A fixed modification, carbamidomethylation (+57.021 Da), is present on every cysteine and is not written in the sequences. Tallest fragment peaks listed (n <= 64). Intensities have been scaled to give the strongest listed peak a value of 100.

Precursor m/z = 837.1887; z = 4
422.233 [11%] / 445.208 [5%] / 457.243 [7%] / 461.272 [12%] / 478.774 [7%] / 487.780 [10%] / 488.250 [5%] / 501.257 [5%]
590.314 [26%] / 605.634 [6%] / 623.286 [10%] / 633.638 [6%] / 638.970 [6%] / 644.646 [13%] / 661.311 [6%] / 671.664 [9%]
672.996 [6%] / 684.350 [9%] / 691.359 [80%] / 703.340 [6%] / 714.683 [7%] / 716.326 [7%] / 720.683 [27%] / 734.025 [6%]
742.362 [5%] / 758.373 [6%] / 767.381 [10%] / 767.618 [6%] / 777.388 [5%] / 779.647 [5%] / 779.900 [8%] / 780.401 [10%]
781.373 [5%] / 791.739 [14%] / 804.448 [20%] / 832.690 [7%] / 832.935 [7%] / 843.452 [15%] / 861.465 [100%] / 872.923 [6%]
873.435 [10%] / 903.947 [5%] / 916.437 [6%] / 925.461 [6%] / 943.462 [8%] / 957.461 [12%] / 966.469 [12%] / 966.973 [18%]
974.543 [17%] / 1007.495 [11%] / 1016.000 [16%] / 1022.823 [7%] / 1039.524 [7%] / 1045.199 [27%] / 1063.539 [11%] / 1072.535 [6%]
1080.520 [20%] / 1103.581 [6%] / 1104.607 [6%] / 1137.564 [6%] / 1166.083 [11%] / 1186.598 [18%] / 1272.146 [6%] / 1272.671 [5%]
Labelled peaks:
ion	m/z
y5	461.27
y6	590.31
y7	691.36
y8	804.45
y9	861.47
y10	974.54
y10++	487.78
y11	1103.58
y30+++	1045.20
b20++	1072.54
b22++	1186.60
y9-H2O	843.45
y9-H2O++	422.23
y10-H2O++	478.77
b20-H2O++	1063.54
prec-H2O++++	832.69
prec-NH3++++	832.94
int(PNFTDK)	703.34
Peptide call: IVPNFTDKNLAEDGEKLASTVELGLTESLGGK 0.90
Observed mass: 3344.726 Da | Stretches of unproven order: I1-V2, P3-T20, S28-K32

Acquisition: The sample was obtained from Flavobacterium sp. F52. Peptides were produced with trypsin as the protease. The instrument used was Orbitrap Fusion.